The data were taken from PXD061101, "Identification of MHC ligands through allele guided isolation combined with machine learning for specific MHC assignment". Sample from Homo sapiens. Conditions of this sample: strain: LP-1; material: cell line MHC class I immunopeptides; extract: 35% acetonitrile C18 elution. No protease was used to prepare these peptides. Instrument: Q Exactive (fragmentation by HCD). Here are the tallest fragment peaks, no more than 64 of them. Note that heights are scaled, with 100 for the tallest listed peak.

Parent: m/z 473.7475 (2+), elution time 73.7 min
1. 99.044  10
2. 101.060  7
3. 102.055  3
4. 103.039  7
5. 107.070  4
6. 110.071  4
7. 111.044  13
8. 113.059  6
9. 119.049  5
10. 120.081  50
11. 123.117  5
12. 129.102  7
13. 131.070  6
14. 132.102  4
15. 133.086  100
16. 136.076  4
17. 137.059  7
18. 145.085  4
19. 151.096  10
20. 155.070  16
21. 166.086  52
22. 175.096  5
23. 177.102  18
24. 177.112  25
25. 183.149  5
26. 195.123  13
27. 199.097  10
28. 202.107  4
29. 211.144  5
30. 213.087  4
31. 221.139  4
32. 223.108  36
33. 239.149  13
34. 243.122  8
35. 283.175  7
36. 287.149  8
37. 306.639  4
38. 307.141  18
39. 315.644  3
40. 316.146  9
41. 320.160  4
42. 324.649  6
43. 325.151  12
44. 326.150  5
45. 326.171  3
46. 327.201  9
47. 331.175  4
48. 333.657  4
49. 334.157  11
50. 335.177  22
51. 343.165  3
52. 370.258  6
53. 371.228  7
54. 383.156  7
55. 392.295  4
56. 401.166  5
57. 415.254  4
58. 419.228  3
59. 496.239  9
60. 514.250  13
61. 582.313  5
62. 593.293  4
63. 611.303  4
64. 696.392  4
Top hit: LPDSTPLGF (prob. 99%)
Modified residues: none; Chemical formula: C44H67N9O14; Calculated monoisotopic mass: 945.4807 Da; Mass error: -0.3 ppm; Precursor neutral mass: 945.480 Da; Stretches of unproven order: L1-P2, S4-T5
Labelled peaks: {"immonium F": 120.081, "y1": 166.086, "a2": 183.149, "b2": 211.144, "y2": 223.108, "b3": 326.171, "internal-PDST": 401.166, "b5-18": 496.239, "b5": 514.250, "b6-18": 593.293, "b6": 611.303}